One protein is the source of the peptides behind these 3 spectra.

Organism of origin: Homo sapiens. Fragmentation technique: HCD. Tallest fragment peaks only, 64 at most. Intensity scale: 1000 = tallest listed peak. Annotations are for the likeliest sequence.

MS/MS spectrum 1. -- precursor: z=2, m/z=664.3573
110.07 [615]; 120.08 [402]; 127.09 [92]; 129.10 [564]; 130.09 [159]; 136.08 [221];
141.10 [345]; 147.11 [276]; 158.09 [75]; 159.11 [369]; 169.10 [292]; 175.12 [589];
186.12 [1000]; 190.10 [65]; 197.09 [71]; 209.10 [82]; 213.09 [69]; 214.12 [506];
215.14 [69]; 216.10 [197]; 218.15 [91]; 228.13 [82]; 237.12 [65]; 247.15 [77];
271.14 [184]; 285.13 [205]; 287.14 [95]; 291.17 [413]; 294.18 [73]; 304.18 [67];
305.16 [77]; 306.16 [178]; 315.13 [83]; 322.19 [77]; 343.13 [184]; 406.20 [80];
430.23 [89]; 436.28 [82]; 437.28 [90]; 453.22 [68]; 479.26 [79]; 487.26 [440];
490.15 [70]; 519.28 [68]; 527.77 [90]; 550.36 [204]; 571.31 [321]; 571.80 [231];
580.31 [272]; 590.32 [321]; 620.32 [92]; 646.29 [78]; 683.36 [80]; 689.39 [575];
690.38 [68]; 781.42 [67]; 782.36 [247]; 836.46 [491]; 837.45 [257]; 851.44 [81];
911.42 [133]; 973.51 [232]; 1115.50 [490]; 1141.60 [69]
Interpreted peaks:
147.11,y1 +K
291.17,y3 +GS
406.20,y4 +N[Deamidated]
519.28,y5 +L
590.32,y6 +A
689.39,y7 +V
836.46,y8 +F
973.51,y9 +H
487.26,y9^2
1141.60,y11 +PA
571.31,y11^2
129.10,y1-H2O
130.09,y1-NH3
169.10,b2-H2O
159.11,a2
306.16,internal-PAH
110.07,imm(H)
120.08,imm(F)
Candidates, best first:
1. SVPAHFVALN[Deamidated]GSK - 0.99

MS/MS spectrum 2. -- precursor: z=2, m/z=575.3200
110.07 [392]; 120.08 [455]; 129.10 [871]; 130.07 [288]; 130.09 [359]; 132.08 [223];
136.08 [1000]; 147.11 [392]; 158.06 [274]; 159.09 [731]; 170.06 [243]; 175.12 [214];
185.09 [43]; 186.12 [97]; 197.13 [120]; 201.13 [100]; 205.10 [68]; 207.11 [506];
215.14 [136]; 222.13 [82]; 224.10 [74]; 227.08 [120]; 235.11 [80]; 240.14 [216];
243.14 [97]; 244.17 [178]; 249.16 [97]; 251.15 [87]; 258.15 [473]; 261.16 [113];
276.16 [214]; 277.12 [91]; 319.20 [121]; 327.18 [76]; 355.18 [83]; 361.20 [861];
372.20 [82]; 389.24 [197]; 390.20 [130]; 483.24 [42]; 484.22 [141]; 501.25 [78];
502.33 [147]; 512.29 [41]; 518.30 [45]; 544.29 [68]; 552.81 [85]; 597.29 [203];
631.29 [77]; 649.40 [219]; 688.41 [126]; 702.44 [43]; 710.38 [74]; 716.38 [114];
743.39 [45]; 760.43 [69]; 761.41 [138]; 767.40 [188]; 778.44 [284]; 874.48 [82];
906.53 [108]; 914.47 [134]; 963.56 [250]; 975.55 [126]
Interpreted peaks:
147.11,y1 +K
276.16,y2 +E
389.24,y3 +I
502.33,y4 +L
649.40,y5 +F
778.44,y6 +E
906.53,y7 +K
963.56,y8 +G
501.25,b4
761.41,b6 +FL
874.48,b7 +I
129.10,y1-H2O
130.09,y1-NH3
258.15,y2-H2O
760.43,y6-H2O
355.18,b3-NH3
483.24,b4-H2O
484.22,b4-NH3
631.29,b5-NH3
743.39,b6-H2O
372.20,b6-H2O^2
390.20,internal-EFL
518.30,internal-KEFL
120.08,imm(F)
159.09,imm(W)
Candidates, best first:
1. WGKEFLIEK - 0.99

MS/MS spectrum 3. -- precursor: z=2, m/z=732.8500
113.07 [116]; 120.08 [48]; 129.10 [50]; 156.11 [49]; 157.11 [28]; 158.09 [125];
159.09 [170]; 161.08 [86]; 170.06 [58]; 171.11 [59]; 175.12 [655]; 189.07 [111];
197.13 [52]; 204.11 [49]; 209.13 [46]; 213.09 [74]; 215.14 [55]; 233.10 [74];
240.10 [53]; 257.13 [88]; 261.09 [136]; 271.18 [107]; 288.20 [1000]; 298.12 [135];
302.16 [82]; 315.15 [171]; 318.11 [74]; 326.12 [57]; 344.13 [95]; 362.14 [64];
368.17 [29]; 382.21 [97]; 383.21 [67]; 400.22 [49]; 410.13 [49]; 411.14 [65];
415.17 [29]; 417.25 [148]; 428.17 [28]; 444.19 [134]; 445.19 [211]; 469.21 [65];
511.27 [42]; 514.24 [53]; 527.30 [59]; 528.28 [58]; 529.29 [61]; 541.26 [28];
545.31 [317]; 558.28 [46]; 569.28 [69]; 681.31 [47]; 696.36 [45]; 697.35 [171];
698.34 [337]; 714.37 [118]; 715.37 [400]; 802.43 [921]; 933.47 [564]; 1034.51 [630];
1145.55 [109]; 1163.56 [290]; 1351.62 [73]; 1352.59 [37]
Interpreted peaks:
175.12,y1 +R
288.20,y2 +I
417.25,y3 +E
545.31,y4 +Q
802.43,y6 +AW
933.47,y7 +M
1034.51,y8 +T
1163.56,y9 +E
1351.62,y11 +GM
171.11,b2 +LG
302.16,b3 +M
157.11,y1-H2O
158.09,y1-NH3
271.18,y2-NH3
400.22,y3-NH3
527.30,y4-H2O
528.28,y4-NH3
1145.55,y9-H2O
514.24,b5-H2O
161.08,internal-GM-CO
189.07,internal-GM
233.10,internal-TM
261.09,internal-ME
315.15,internal-WQ
318.11,internal-GME
344.13,internal-MET-H2O
362.14,internal-MET
444.19,internal-WQE
159.09,imm(W)
Candidates, best first:
1. LGMETMAWQEIR - 0.90

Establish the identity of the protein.
Complement C2 (C2, P06681).

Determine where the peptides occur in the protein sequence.
LGMETMAWQEIR (357-368), WGKEFLIEK (529-537), SVPAHFVALNGSK (612-624).

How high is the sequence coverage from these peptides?
The coverage comes to 34 of 752 residues, or 5%.